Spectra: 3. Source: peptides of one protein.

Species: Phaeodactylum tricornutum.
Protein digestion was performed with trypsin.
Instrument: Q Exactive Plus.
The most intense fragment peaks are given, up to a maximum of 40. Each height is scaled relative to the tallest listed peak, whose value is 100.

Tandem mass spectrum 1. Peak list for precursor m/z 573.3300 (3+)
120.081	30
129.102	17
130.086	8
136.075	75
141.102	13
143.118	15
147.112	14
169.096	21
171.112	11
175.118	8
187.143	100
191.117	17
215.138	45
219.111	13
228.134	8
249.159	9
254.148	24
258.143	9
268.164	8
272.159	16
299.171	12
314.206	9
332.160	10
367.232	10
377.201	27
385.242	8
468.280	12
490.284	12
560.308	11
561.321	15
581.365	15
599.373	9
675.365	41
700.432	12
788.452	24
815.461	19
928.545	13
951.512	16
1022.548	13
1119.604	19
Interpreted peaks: y1-18 at 129.102, y1-17 at 130.086, imm(Y) at 136.075, PA-28 internal at 141.102, VA-28 internal at 143.118, y1 at 147.112, PA internal at 169.096, VA internal at 171.112, a2 at 187.143, b2 at 215.138, LN internal at 228.134, y2-18 at 258.143, y5-18^2 at 272.159, LNA internal at 299.171, b3 at 314.206, PAY internal at 332.160, b4-18 at 367.232, y3 at 377.201, b4 at 385.242, b5-18 at 468.280, y4 at 490.284, y10^2 at 560.308, y5 at 561.321, b6-18 at 581.365, b6 at 599.373, y6 at 675.365, y7 at 788.452, y8 at 951.512, y9 at 1022.548, y10 at 1119.604
Suggested sequence: TLVATLPAYLNALTEK (99%)

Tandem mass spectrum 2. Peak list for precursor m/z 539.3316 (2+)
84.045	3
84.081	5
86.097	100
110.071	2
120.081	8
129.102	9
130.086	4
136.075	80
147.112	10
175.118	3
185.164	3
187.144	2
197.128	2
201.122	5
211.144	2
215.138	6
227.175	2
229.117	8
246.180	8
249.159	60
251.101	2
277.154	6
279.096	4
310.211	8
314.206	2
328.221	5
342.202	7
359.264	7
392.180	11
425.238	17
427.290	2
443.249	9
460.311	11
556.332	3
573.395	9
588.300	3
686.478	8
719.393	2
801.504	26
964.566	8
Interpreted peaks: imm(K-17) at 84.081, imm(L/I) at 86.097, y1-18 at 129.102, y1-17 at 130.086, imm(Y) at 136.075, y1 at 147.112, LT-28 internal at 187.144, LT-18 internal at 197.128, DI-28 internal at 201.122, LT internal at 215.138, IL internal at 227.175, DI internal at 229.117, y2 at 246.180, a2 at 249.159, YD-28 internal at 251.101, b2 at 277.154, YD internal at 279.096, ILT-18 internal at 310.211, TLV internal at 314.206, ILT internal at 328.221, DIL internal at 342.202, y3 at 359.264, b3 at 392.180, LTLV internal at 427.290, DILT internal at 443.249, y4 at 460.311, y5 at 573.395, y6 at 686.478, b6 at 719.393, y7 at 801.504, y8 at 964.566
Suggested sequence: LYDILTLVK (99%)

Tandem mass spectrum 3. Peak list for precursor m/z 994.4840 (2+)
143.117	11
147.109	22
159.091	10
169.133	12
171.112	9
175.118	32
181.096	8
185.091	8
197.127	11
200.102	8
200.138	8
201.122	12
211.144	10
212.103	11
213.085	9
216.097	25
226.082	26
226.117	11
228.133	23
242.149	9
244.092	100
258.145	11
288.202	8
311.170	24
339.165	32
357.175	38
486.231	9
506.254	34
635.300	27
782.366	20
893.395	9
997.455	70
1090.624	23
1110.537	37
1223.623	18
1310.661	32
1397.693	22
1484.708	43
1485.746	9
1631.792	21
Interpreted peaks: NI-28 internal at 200.138, SL internal at 201.122, a2 at 216.097, b2-18 at 226.082, NI internal at 228.133, b2 at 244.092, y2-17 at 258.145, b3-18 at 339.165, b3 at 357.175, b4-18 at 486.231, y5 at 506.254, y6 at 635.300, y7 at 782.366, y8-17 at 893.395, y9 at 997.455, y10 at 1110.537, y11 at 1223.623, y12 at 1310.661, y13 at 1397.693, y14 at 1484.708, y15 at 1631.792
Suggested sequence: ENIFSSSLLSQFEGSSQK (99%)

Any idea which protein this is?
Protein translocase subunit SecA (secA, A0T0G5).

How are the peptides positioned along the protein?
TLVATLPAYLNALTEK (103-118), LYDILTLVK (504-512), ENIFSSSLLSQFEGSSQK (520-537).

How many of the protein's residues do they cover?
Coverage 5% (43/886 residues).